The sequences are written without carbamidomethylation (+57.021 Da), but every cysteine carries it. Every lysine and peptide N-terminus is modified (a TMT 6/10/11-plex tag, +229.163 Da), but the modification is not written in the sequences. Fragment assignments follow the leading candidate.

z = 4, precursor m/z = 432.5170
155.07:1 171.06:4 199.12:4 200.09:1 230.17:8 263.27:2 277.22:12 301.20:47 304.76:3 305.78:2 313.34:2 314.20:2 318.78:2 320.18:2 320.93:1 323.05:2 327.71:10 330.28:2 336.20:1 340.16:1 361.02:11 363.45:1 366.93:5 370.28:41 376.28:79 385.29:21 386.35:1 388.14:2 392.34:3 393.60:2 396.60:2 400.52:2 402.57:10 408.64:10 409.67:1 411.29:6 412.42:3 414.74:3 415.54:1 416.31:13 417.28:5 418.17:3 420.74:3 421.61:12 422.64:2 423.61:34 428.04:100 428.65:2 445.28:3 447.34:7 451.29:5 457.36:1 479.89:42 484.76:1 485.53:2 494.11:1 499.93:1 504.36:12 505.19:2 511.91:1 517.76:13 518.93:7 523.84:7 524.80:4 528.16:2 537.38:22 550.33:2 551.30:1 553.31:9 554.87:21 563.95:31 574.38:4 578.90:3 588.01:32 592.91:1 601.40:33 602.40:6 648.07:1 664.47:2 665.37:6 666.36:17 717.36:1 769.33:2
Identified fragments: 376.28 [y1] | 447.34 [y2] | 504.36 [y3] | 601.40 [y4] | 301.20 [y4(2+)] | 479.89 [y5(2+)] | 537.38 [y6(2+)] | 588.01 [y7(2+)] | 416.31 [b2] | 553.31 [b3] | 277.22 [b3(2+)] | 327.71 [b4(2+)] | 385.29 [b5(2+)] | 563.95 [b6(2+)] | 408.64 [b7(3+)] | 554.87 [b6-H2O(2+)] | 428.04 [precursor-H2O(4+)] | 417.28 [b2 iso1] | 505.19 [y3 iso1] | 602.40 [y4 iso1]
Rank 1: SVHTDKPGAK
Confidence: 0.99
Runners-up: none
Modified residues: only the fixed ones | Formula: C68[13C]12H134N17[15N]3O21 | Precursor error: +2.5 ppm | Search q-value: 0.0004 | Source protein: Protein mono-ADP-ribosyltransferase PARP14 (PARP14, Q460N5) | Position in protein: 742-751 | Organism: Homo sapiens | Precursor neutral mass: 1726.039 Da | Stretches of unproven order: S1-V2

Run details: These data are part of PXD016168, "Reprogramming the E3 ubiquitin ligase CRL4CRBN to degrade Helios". Sample from Homo sapiens. Proteolysis was carried out with trypsin. Recorded with CID fragmentation (instrument: Orbitrap Fusion Lumos). MS2 resolution: low (0.5 m/z tolerance).